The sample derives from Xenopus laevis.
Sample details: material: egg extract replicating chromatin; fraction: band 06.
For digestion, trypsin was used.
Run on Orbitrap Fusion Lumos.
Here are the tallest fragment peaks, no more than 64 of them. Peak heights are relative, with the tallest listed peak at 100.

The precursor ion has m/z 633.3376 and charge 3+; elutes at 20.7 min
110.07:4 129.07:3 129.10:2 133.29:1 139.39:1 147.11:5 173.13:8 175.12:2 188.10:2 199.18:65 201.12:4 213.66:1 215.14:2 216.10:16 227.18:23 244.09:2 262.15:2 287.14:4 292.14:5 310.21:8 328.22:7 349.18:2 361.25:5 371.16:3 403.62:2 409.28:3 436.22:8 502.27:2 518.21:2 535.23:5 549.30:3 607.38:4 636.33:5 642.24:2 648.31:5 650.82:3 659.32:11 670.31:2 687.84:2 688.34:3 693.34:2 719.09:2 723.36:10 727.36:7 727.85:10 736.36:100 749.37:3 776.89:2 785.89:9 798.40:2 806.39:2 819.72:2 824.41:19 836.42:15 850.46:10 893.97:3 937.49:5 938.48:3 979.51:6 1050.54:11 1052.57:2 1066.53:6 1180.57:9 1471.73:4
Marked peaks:
y1 +R	175.12
y2 +S	262.15
y3 +S	349.18
y4 +S	436.22
y5 +L	549.30
y6 +S	636.33
y7 +S	723.36
y8 +T	824.41
y9 +I	937.49
y10 +E	1066.53
y11 +N	1180.57
y12++ +H	659.32
y13++ +G	687.84
y14 +P	1471.73
y14++	736.36
y15++ +V	785.89
y16++ +T	836.42
b2 +II	227.18
b3 +T	328.22
y8-H2O	806.39
y12-NH3++	650.82
y14-H2O++	727.36
y14-NH3++	727.85
y15-H2O++	776.89
b3-H2O	310.21
b4-H2O	409.28
a2	199.18
internal TV-CO	173.13
internal TV	201.12
internal IT	215.14
internal NE	244.09
internal PGH	292.14
internal PGHNE	535.23
internal PGHNEI	648.31
immonium H	110.07
y13++ 13C	688.34
Candidate: IITVPGHNEITSSLSSSR
Confidence in the match: 99%
Mods: none | Chemical formula: C80H136N24O29 | Calculated monoisotopic mass: 1896.9905 Da | Mass error: +0.2 ppm | Intensity explained: 78% | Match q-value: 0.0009 | Precursor neutral mass: 1896.991 Da | Order not shown by the fragments: none
Probably co-isolated: TNAENEFVTIK [z=2] - y1 147.11, b2 216.10, b3 287.14, y3 361.25, y5 607.38, y7 850.46, y8 979.51, y9 1050.54